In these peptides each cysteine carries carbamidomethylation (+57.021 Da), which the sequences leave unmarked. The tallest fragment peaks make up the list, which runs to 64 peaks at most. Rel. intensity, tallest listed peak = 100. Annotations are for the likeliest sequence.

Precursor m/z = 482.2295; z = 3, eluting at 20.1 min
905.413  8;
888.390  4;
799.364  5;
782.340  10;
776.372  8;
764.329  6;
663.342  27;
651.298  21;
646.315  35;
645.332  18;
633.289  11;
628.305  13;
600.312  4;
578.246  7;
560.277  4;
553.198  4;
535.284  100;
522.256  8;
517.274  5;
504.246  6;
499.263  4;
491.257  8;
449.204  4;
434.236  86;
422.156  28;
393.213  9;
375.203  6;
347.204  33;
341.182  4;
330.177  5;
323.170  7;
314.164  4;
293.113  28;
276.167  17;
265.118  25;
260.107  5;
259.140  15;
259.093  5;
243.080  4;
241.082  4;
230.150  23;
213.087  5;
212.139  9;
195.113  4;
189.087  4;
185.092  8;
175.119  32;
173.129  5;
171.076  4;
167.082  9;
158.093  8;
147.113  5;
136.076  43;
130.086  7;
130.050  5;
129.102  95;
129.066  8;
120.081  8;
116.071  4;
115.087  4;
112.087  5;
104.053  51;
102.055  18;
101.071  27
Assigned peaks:
175.119	y1
276.167	y2
347.204	y3
434.236	y4
535.284	y5
663.342	y6
230.150	b2
393.213	b3
522.256	b4
651.298	b5
782.340	b6
158.093	y1-NH3
259.140	y2-NH3
330.177	y3-NH3
517.274	y5-H2O
645.332	y6-H2O
646.315	y6-NH3
323.170	y6-H2O++
776.372	y7-H2O
905.413	y8-H2O
212.139	b2-H2O
375.203	b3-H2O
504.246	b4-H2O
633.289	b5-H2O
764.329	b6-H2O
171.076	internal TS-H2O
189.087	internal TS
241.082	internal EE-H2O
259.093	internal EE
260.107	internal MQ
265.118	internal YE-CO
293.113	internal YE
422.156	internal YEE
553.198	internal YEEM
101.071	imm(Q)
102.055	imm(E)
104.053	imm(M)
112.087	imm(R-NH3)
136.076	imm(Y)
First choice: TKYEEMQTSATR - 0.99
PTMs: none; Elemental formula: C59H97N17O23S; Precursor error: +0.2 ppm; Precursor neutral mass: 1443.667 Da

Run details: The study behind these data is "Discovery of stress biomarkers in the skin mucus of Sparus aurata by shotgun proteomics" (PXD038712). This one is from Sparus aurata. The digesting enzyme was trypsin. Spectrometer: Q Exactive.